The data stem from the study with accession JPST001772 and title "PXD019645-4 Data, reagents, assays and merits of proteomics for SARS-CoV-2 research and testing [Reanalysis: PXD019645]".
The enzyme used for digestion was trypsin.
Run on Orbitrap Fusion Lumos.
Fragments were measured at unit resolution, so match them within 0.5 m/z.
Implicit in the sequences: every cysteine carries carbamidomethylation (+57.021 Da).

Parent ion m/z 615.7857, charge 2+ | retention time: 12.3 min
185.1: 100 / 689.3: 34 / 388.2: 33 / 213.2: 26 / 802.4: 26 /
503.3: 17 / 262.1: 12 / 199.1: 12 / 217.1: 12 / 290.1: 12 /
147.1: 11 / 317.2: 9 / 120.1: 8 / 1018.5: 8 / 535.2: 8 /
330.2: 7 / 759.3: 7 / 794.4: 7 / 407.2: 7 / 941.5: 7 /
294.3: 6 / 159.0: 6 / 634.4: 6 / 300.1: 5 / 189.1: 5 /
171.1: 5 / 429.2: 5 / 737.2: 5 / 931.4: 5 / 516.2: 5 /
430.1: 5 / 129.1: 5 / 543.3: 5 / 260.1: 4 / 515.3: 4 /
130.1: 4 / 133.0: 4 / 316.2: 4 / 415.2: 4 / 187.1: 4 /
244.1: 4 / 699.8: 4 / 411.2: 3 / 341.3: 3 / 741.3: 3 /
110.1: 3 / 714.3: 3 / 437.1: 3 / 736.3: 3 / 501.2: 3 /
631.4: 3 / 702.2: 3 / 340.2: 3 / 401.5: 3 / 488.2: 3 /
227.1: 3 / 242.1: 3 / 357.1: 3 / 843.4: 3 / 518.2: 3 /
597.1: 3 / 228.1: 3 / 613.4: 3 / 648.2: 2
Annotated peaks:
mz,ion
120.1,immonium F
129.1,y1-18
133.0,a1
147.1,y1
262.1,a2
290.1,b2
294.3,y2
407.2,y3
437.1,b3
535.2,y4
597.1,b4
634.4,y5
794.4,y6
941.5,y7
Peptide candidates:
  CEFCVQLFK, probability 0.99
Molecular formula: C55H83N13O15S2; Calculated monoisotopic mass: 1229.5573 Da; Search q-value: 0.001